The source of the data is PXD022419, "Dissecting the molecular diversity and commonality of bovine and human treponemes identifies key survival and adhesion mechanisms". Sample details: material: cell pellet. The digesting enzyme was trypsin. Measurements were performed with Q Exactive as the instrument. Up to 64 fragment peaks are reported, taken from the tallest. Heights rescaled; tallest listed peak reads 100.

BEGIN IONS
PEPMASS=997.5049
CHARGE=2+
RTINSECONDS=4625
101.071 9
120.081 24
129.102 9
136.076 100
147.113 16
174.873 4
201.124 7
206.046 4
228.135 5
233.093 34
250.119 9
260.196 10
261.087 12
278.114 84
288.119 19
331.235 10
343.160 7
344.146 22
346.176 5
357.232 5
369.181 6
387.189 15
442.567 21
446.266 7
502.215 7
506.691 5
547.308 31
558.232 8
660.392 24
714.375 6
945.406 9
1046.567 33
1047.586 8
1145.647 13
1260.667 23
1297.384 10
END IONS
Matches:
1) YNLDDLDVSEAVITDALK (tentative)
2) YNLDDLDVSEAVITDAIK (tentative)
These differ only by I and L, which have the same mass.
Peak assignments under the best match:
147.113: y1 +K
260.196: y2 +L
331.235: y3 +A
446.266: y4 +D
547.308: y5 +T
660.392: y6 +I
1046.567: y10
1145.647: y11 +V
1260.667: y12 +D
278.114: b2 +YN
129.102: y1-H2O
261.087: b2-NH3
250.119: a2
228.135: internal-NL
288.119: internal-SEA
343.160: internal-NLD
344.146: internal-LDD
387.189: internal-VSEA
136.076: imm Y